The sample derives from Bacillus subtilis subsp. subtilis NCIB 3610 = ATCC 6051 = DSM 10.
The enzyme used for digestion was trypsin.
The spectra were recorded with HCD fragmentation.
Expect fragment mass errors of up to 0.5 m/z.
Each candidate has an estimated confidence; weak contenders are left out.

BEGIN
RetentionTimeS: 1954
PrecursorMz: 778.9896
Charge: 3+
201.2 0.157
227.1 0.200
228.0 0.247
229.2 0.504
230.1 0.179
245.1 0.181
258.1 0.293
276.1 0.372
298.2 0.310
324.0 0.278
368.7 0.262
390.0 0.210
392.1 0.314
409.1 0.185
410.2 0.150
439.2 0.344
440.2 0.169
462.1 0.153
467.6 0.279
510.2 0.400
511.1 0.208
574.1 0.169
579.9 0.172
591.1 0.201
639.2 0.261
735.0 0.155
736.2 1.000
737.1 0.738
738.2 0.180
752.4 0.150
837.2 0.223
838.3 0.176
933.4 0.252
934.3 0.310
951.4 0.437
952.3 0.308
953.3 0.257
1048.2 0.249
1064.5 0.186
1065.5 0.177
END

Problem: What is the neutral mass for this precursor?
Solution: It is 2333.947 Da, since (m/z − 1.00728) × 3 gives that value.

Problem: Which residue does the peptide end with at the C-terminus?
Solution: Lysine (K)

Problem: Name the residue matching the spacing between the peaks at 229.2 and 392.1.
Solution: Delta = 162.9; match: tyrosine (Y) (residue mass 163.1).

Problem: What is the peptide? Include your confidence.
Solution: LDYC[Carbamidomethyl]SNC[Carbamidomethyl]NDELNTPEAYEK (prob. 99%)

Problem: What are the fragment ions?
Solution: y6+ = 736.2 | b2+ = 229.2 | y8+ = 951.4 | y4+ = 510.2 | y2+ = 276.1 | y3+ = 439.2 | b3+ = 392.1 | y8+ M+1 = 952.3 | y2-H2O+ = 258.1 | y6++ = 368.7 | y5+ or b5+ = 639.2 | y8-H2O+ = 933.4 | y7+ = 837.2 | y9+ = 1064.5